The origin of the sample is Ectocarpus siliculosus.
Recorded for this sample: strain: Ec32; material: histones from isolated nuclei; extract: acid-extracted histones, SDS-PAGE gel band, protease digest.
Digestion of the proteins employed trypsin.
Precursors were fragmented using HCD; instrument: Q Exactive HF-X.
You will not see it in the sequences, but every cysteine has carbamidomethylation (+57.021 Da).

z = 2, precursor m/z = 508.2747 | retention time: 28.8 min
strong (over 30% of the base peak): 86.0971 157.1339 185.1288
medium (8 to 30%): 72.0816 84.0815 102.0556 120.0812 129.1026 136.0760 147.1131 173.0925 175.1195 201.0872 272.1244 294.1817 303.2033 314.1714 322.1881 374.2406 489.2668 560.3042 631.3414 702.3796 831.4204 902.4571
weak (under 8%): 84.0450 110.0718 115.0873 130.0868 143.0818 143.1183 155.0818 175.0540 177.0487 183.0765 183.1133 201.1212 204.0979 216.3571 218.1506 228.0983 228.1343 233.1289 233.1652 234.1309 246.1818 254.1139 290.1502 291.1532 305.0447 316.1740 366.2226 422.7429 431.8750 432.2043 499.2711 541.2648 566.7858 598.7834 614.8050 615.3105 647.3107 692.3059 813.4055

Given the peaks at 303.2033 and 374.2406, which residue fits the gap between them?
The distance between the peaks is 71.0373, which fits the residue mass of alanine (A), 71.0371.

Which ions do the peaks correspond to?
147.1131 y1 +K | 246.1818 y2 +V | 303.2033 y3 +G | 374.2406 y4 +A | 489.2668 y5 +D | 560.3042 y6 +A | 631.3414 y7 +A | 316.1740 y7 2+ | 702.3796 y8 +A | 831.4204 y9 +E | 902.4571 y10 +A | 185.1288 b2 +LA | 314.1714 b3 +E | 129.1026 y1-H2O | 130.0868 y1-NH3 | 813.4055 y9-H2O | 157.1339 a2 | 499.2711 p-H2O 2+ | 115.0873 int AA-CO | 143.0818 int AA | 173.0925 int AE-CO | 183.0765 int AE-H2O | 201.0872 int AE | 228.1343 int AGV | 254.1139 int AEA-H2O | 272.1244 int AEA | 72.0816 imm V | 84.0450 imm E-H2O | 84.0815 imm K-NH3 | 86.0971 imm L/I | 102.0556 imm E

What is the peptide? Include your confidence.
LAEAAADAGVK - 99%

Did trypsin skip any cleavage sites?
No.

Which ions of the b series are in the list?
b2 and b3.

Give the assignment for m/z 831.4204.
Assignment for m/z 831.4204: y9, i.e. the last 9 residues (EAAADAGVK), charge 1+.

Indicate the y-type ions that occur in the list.
y1, y2, y3, y4, y5, y6, y7, y8, y9 and y10.